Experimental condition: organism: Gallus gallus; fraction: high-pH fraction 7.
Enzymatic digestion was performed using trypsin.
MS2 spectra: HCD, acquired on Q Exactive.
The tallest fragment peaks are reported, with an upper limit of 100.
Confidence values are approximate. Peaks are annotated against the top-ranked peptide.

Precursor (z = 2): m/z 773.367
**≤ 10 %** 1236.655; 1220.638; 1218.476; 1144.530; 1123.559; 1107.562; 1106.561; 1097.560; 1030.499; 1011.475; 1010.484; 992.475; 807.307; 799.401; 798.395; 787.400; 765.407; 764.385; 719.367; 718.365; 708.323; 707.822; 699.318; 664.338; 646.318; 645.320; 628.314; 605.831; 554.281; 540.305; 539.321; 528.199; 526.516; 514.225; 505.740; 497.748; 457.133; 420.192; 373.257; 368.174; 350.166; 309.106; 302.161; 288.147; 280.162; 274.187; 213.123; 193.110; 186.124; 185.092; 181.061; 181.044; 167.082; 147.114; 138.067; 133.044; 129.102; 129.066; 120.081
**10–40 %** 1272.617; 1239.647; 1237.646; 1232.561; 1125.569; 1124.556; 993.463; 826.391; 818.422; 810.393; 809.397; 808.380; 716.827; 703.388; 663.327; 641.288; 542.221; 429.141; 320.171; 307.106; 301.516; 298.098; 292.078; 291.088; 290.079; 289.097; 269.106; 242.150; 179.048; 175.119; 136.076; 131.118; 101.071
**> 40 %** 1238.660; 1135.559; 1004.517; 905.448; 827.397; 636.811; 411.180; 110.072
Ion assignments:
y1 175.119
y2 274.187
y3 373.257
y6 703.388
y7 818.422
y8 905.448
y9 1004.517
y10 1135.559
y11 1272.617
y11++ 636.811
y12++ 716.827
b3 411.180
b4 542.221
b5 641.288
y12-H2O++ 707.822
a4 514.225
internal-HM 269.106
internal-C(+57.02)H 298.098
internal-HMV 368.174
internal-C(+57.02)HM 429.141
immonium H 110.072
immonium C(cam) 133.044
Possible identities:
#1 IC(+57.02)HMVSDGSWVVR 99%
Modified residues: carbamidomethylation on C2
Monoisotopic mass: 1544.7228 Da
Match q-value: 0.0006
Observed mass: 1544.719 Da